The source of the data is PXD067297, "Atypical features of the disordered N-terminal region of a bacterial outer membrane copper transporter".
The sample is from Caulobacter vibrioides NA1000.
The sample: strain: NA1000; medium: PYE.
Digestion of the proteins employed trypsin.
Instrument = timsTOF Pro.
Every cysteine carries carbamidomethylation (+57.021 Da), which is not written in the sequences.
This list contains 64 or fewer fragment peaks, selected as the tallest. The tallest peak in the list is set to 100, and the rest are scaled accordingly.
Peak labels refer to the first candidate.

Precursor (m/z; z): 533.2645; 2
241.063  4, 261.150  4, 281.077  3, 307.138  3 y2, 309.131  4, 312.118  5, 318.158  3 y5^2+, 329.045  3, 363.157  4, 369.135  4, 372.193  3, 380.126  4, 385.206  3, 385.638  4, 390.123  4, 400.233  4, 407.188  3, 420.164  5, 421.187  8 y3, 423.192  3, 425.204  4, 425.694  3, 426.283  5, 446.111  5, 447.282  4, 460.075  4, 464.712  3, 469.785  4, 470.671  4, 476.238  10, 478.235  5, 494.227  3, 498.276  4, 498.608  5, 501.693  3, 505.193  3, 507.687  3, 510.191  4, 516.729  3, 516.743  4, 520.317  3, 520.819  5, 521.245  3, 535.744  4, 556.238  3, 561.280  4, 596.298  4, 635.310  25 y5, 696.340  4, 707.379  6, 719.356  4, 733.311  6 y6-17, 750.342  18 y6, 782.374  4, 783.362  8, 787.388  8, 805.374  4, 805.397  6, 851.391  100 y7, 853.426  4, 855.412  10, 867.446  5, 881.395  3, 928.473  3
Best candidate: TITDTLNCK [98%]
Mods: only the fixed ones; Chemical formula: C43H76N12O17S; Protein's organism: Caulobacter vibrioides; Peptide ends: one end was not made by the enzyme; Residues the ladder does not order: T1-I2, T5-L6, C8-K9